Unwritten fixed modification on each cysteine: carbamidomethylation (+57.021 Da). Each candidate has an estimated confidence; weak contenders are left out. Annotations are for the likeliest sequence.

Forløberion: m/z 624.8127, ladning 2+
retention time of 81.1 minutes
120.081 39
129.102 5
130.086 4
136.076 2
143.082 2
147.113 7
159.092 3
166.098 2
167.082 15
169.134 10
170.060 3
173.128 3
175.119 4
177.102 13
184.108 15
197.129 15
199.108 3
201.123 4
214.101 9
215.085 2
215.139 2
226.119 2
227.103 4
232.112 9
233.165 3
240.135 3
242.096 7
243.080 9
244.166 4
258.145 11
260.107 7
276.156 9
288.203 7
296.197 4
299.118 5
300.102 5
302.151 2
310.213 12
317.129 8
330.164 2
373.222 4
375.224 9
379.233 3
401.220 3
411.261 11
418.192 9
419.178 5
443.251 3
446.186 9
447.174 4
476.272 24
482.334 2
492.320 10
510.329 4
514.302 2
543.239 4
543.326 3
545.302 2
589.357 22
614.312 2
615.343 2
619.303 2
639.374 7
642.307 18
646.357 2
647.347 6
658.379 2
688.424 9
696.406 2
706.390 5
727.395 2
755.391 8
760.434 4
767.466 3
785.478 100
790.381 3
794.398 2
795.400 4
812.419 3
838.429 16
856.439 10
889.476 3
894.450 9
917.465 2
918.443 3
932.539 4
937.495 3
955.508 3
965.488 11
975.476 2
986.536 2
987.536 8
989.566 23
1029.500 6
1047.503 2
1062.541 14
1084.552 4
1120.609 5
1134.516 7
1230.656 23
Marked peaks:
175.12 → y1+
373.22 → y3+
543.33 → y5+
706.39 → y6+
894.45 → y8+
965.49 → y9+
1062.54 → y10+
543.24 → b5+
136.08 → imm. Y
159.09 → imm. W
Proposed sequence: WPAGMYGLPTR
ID confidence: 0.90
Formula: C58H85N15O14S; Theoretical neutral mass: 1247.6121 Da; Matched intensity: 8%; Bond coverage: 7 of 10; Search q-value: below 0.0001; Observed mass: 1247.611 Da; Stretches of unproven order: G4-M5, G7-L8, P9-T10
Apparently also in the isolation window: QMGFPVITVEK, charge 2, m/z 624.84; its peaks: y1+ 147.11, b2+ 260.11, y2+ 276.16, b3+ 317.13, y3+ 375.22, y4+ 476.27, y5+ 589.36, y6+ 688.42, y7+ 785.48, y9+ 989.57, y10+ 1120.61

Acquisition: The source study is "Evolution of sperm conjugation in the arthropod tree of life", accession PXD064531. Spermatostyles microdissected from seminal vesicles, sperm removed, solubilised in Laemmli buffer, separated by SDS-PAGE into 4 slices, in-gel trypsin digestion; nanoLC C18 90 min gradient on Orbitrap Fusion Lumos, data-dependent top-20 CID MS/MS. Proteolysis was carried out with trypsin. The data come from Orbitrap Fusion Lumos.